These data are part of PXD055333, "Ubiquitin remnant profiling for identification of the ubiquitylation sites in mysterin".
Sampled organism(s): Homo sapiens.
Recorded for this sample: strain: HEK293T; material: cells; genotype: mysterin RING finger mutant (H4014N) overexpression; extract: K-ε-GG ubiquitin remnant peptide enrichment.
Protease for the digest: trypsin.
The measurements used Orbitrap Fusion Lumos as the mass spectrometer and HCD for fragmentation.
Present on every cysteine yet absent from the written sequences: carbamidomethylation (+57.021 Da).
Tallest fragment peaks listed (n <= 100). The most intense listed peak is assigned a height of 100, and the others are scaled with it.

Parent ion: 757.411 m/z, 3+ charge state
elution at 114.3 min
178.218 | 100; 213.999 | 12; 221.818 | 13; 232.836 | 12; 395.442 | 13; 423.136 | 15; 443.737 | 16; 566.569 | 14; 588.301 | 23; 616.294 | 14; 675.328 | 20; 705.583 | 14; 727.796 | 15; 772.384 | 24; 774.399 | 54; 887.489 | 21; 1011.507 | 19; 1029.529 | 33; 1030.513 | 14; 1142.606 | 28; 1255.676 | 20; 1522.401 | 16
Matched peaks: 588.301 is y5, 675.328 is y6, 774.399 is y7, 887.489 is y8, 616.294 is b4, 772.384 is b6, 1029.529 is b9, 1142.606 is b10, 1255.676 is b11, 1011.507 is b9-H2O
Likeliest peptide: HW(diox)LFGVLSGLIQIVSPENTK
Confidence in the match: outside chance